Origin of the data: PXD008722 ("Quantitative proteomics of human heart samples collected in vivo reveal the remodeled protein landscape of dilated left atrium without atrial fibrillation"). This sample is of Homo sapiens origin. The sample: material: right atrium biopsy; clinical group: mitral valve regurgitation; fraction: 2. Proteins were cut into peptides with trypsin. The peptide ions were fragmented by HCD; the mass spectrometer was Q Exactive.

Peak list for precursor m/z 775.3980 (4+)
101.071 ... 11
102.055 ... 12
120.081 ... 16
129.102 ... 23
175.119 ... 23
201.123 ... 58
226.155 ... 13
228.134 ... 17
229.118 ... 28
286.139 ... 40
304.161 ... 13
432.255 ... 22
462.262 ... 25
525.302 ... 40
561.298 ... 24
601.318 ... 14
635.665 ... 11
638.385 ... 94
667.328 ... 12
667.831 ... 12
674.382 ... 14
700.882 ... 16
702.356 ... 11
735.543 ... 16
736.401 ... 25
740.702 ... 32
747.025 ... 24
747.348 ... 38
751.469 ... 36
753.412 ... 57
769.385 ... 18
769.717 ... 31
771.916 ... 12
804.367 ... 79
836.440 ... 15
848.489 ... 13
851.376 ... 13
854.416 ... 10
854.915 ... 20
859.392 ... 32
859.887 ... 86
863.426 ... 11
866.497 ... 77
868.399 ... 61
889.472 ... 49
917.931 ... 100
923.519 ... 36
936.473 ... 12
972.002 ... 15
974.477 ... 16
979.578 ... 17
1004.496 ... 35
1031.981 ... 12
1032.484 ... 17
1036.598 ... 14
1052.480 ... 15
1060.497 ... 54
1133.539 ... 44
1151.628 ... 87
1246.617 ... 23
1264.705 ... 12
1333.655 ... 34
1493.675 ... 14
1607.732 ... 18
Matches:
- DLPKAVELLGDIVQNC[+57.0215]SLEDSQIEKER (high, 99%)
Mods: carbamidomethylation on C16
Theoretical neutral mass: 3097.5601 Da
Bond coverage: 21 of 26
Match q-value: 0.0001
From protein: Cytochrome b-c1 complex subunit 1, mitochondrial (UQCRC1, P31930)
Position in protein: 139-165
Peak assignments: 175.119 -> y1; 304.161 -> y2; 432.255 -> y3; 561.298 -> y4; 674.382 -> y5; 889.472 -> y7; 1004.496 -> y8; 1133.539 -> y9; 1246.617 -> y10; 1333.655 -> y11; 667.328 -> y11++; 1493.675 -> y12; 747.348 -> y12++; 1607.732 -> y13; 804.367 -> y13++; 868.399 -> y14++; 917.931 -> y15++; 974.477 -> y16++; 1031.981 -> y17++; 1060.497 -> y18++; 229.118 -> b2; 525.302 -> b5; 753.412 -> b7; 866.497 -> b8; 979.578 -> b9; 1036.598 -> b10; 1151.628 -> b11; 1264.705 -> b12; 859.392 -> y14-H2O++; 859.887 -> y14-NH3++; 848.489 -> b8-H2O; 201.123 -> a2; 226.155 -> PK internal; 228.134 -> VQ internal; 286.139 -> LGD internal; 638.385 -> PKAVEL internal; 101.071 -> Q immonium; 102.055 -> E immonium; 667.831 -> y11++ iso1; 1032.484 -> y17++ iso1